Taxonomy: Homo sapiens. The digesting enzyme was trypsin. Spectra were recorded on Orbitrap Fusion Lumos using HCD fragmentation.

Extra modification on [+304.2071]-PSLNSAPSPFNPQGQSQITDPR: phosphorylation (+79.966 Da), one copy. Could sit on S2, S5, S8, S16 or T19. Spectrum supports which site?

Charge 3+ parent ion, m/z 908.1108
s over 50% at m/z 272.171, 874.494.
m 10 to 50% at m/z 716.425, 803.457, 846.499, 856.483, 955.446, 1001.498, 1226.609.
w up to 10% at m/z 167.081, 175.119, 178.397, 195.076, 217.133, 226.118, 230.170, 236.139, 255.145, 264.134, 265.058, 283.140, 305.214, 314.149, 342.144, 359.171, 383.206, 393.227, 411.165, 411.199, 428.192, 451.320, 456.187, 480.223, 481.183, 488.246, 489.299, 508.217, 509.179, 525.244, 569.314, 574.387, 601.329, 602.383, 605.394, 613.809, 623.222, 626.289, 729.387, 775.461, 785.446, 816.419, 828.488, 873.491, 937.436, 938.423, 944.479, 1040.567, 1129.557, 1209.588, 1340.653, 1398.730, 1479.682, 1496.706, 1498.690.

There is a fit between b5 at 803.457 and b6 at 874.494 and S8, and none between b5 at 803.457 and b6 at 874.494 and S5. S8 accounts for b4 at 716.425, b5 at 803.457 and b6 at 874.494, which S2 cannot do. Judged by y7 at 816.419, y9 at 1001.498 and y11 at 1226.609, the fit is to S8 and not to S16. [+304.2071]-PSLNSAPS[+79.9663]PFNPQGQSQITDPR, with S8 as the site.

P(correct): 99%
Peak annotations: 272.171 = y2; 874.494 = b6; 1226.609 = y11; 803.457 = b5; 856.483 = b6-H2O; 1001.498 = y9; 716.425 = b4; 846.499 = a6; 1040.567 = b8-H3PO4; 602.383 = b3; 175.119 = y1; 785.446 = b5-H2O; 816.419 = y7; 489.299 = b2; 411.199 = internal-PQGQ; 226.118 = internal-PQ; 613.809 = y11++; 1340.653 = y12; 359.171 = internal-PFN; 255.145 = y2-NH3; 623.222 = internal-PS[+79.9663]PFN; 1398.730 = b11-H3PO4; 775.461 = a5; 574.387 = a3; 488.246 = y4; 1129.557 = y10; 729.387 = y6; 1496.706 = b11; 305.214 = intact tag; 265.058 = internal-PS[+79.9663]; 1209.588 = y11-NH3; 283.140 = internal-PQG; 601.329 = y5; 509.179 = internal-PS[+79.9663]PF; 944.479 = y8; 1479.682 = b11-NH3; 626.289 = internal-PQGQSQ